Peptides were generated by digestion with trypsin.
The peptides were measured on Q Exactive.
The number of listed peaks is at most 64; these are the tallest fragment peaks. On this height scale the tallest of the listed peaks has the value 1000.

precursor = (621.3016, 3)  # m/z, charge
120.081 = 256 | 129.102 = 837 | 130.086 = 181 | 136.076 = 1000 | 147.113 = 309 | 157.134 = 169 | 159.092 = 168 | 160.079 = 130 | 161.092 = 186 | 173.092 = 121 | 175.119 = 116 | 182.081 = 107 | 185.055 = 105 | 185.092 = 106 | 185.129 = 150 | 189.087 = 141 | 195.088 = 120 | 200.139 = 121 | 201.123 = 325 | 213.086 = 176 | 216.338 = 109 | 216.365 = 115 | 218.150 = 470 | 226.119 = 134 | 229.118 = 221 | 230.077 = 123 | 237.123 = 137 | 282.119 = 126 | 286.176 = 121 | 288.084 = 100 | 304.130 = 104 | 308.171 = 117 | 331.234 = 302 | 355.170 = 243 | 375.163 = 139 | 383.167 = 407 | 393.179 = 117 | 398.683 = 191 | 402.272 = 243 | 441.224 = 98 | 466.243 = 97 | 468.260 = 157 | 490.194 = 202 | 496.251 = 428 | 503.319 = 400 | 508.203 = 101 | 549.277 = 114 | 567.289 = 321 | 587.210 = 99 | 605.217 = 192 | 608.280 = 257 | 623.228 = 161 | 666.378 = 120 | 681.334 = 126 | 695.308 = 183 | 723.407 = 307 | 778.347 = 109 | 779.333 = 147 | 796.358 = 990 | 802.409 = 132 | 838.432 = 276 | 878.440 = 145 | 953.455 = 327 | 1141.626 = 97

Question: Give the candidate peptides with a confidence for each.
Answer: TSGHLANDLDDGYTAIAK
Est. probability: 0.99
Close rivals: none close

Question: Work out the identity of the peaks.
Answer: {"129.102": "y1-H2O", "130.086": "y1-NH3", "136.076": "imm(Y)", "147.113": "y1", "157.134": "int LA-CO", "161.092": "a2", "173.092": "int TA", "185.129": "int LA", "189.087": "b2", "195.088": "int GH", "200.139": "y2-H2O", "201.123": "y2-NH3", "218.150": "y2", "229.118": "int DL", "230.077": "int ND", "282.119": "int SGH", "286.176": "int TAI", "288.084": "int DDG", "308.171": "int GHL", "331.234": "y3", "355.170": "a4", "383.167": "b4", "393.179": "int GYTA", "398.683": "b8++", "402.272": "y4", "468.260": "a5", "496.251": "b5", "503.319": "y5", "549.277": "b6-H2O", "567.289": "b6", "666.378": "y6", "681.334": "b7", "723.407": "y7", "778.347": "b8-H2O", "779.333": "b8-NH3", "796.358": "b8", "838.432": "y8", "953.455": "y9"}

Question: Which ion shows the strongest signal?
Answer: m/z 136.076, ion imm(Y), the immonium ion of tyrosine.

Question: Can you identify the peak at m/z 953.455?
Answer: m/z 953.455 is assigned as y9, that is, the last 9 residues (DDGYTAIAK), charge 1+.

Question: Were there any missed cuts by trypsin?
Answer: No missed sites.